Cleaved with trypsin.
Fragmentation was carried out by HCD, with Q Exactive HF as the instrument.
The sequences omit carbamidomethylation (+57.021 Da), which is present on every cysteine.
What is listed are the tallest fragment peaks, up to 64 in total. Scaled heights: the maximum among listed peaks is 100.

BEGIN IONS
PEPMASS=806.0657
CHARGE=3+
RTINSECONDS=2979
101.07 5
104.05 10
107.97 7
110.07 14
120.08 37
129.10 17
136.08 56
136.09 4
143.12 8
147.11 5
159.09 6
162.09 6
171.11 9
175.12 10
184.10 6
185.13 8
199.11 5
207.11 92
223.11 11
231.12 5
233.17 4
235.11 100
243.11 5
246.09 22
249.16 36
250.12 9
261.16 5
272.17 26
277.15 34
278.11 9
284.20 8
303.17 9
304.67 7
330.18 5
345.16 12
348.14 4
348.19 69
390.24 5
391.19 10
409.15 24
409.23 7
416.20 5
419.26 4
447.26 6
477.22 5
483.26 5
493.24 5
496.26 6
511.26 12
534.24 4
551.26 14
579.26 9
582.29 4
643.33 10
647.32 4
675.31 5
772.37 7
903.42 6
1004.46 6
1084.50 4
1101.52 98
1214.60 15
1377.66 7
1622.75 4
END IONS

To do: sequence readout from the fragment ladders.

The precursor at m/z 806.0657 with charge 3+ has a neutral mass of 2415.175 Da.

y series | from C-terminus | start H2O + H+ (19.018):
y1 175.12: +156.10 = R
y2 272.17: +97.05 = P
y3 409.23: +137.06 = H
y4 496.26: +87.03 = S
y5 643.33: +147.07 = F
y6 772.37: +129.04 = E
y7 903.42: +131.05 = M
y8 1004.46: +101.04 = T
y9 1101.52: +97.06 = P
y10 1214.60: +113.08 = L/I
y11 1377.66: +163.06 = Y
y13 1622.75: +245.09 = possibly M + N
Taking the last y ion from MH+ leaves 793.43 = a gap of unknown composition

b ions in order from the N-terminus, measured from a proton (1.007):
b2 235.11: +234.10 = possibly A + Y, or F + S, or H + P
b3 348.19: +113.08 = L/I
b4 511.26: +163.07 = Y

The complement of y 1622.75 lies 283.18 from b 511.26: a gap of unknown composition

These singly charged ions give only part of the sequence: <234.10>LY<283.18><245.09>YLPTMEFSHPR. L stands for leucine or isoleucine, which have the same mass.

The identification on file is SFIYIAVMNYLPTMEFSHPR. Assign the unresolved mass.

The gap of 234.10 is SF, calculated 234.100.
The gap of 283.18 is IAV, calculated 283.190.
The gap of 245.09 is MN, calculated 245.083.
The peptide's calculated mass is 2415.176 Da.

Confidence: near certain, 99%
Interpreted peaks:
  104.05 M immonium
  110.07 H immonium
  120.08 F immonium
  136.08 Y immonium
  143.12 AV-28 internal
  171.11 AV internal
  175.12 y1
  185.13 IA internal
  199.11 PT internal
  207.11 a2
  231.12 VM internal
  233.17 FI-28 internal
  235.11 b2
  246.09 MN internal
  249.16 IY-28 internal
  250.12 NY-28 internal
  261.16 FI internal
  272.17 y2
  277.15 IY internal
  278.11 NY internal
  284.20 IAV internal
  330.18 b3-18
  345.16 VMN internal
  348.19 b3
  390.24 IYI internal
  409.15 MNY internal
  409.23 y3
  416.20 AVMN internal
  447.26 YIAV internal
  483.26 a4
  493.24 b4-18
  496.26 y4
  511.26 b4
  551.26 y9^2+
  643.33 y5
  772.37 y6
  903.42 y7
  1004.46 y8
  1101.52 y9
  1214.60 y10
  1377.66 y11
  1622.75 y13